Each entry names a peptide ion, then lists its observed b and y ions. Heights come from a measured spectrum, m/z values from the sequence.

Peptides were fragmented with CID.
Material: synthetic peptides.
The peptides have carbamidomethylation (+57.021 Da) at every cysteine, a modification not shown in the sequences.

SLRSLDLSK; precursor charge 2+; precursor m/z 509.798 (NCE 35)
147.113[30] y1
201.123[60] b2
234.145[120] y2
347.229[579] y3
357.224[40] b3
409.740[30] y7^2+
436.745[30] b8^2+
444.257[20] b4
462.256[30] y4
466.282[20] y8^2+
557.341[30] b5
575.340[20] y5
662.372[40] y6
672.367[999] b6
785.452[260] b7
818.473[230] y7
872.484[290] b8

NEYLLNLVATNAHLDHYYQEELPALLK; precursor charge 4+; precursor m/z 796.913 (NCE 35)
244.093[20] b2
407.156[60] b3
520.240[20] b4
541.371[20] y5
719.032[10] y18^3+
742.711[50] y19^3+
752.396[10] y12^2+
775.734[70] y20^3+
783.497[20] y7
783.917[40] b14^2+
813.429[20] y21^3+
851.443[110] y22^3+
889.138[230] y23^3+
912.540[10] y8
926.832[320] y24^3+
975.819[40] b25^3+
981.187[999] y25^3+
1024.201[20] y26^3+
1027.521[80] y17^2+
1078.045[20] y18^2+
1113.563[70] y19^2+
1163.097[50] y20^2+
1276.661[10] y22^2+

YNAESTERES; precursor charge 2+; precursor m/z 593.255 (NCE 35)
235.092[20] y2
278.114[460] b2
349.151[180] b3
354.662[20] y6^2+
391.194[180] y3
454.701[50] y8^2+
476.212[50] b8^2+
478.193[210] b4
520.236[220] y4
540.733[789] b9^2+
565.225[90] b5
621.284[250] y5
666.273[20] b6
708.316[739] y6
795.316[30] b7
837.358[490] y7
908.396[999] y8
951.417[150] b8
1022.439[50] y9
1080.459[20] b9

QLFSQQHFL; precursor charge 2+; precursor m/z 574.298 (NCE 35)
242.150[250] b2
279.170[30] y2
380.193[30] y6^2+
389.218[210] b3
416.229[70] y3
435.217[20] b7^2+
453.727[270] y7^2+
476.250[20] b4
508.751[999] b8^2+
510.269[30] y8^2+
544.288[120] y4
672.346[70] y5
732.367[10] b6
759.378[140] y6
869.426[20] b7
906.447[110] y7
1016.495[30] b8

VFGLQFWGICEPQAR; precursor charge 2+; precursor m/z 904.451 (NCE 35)
304.166[50] b3
417.250[40] b4
471.267[470] y4
545.308[90] b5
600.310[200] y5
632.301[40] y10^2+
692.377[140] b6
696.330[40] y11^2+
752.872[30] y12^2+
760.341[669] y6
781.383[100] y13^2+
854.917[60] y14^2+
873.425[190] y7
878.456[330] b7
930.446[999] y8
935.477[70] b8
1048.562[270] b9
1116.526[619] y9
1208.592[110] b10
1263.594[450] y10
1337.635[260] b11
1391.652[190] y11
1561.758[20] y13
1562.746[30] b13
1633.783[40] b14

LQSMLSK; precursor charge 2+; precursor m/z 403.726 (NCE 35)
147.113[10] y1
234.145[30] y2
242.150[330] b2
329.182[20] b3
347.229[50] y3
478.269[40] y4
565.301[999] y5
573.307[10] b5
693.360[110] y6

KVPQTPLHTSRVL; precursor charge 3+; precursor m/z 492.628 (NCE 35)
228.171[60] b2
356.709[40] y6^2+
451.266[40] b8^2+
461.777[20] y8^2+
474.303[20] y4
512.301[20] y9^2+
575.351[60] y5
576.330[30] y10^2+
624.857[999] y11^2+
672.891[20] b12^2+
674.391[310] y12^2+
712.410[20] y6
764.466[20] b7
922.547[20] y8
1023.595[10] y9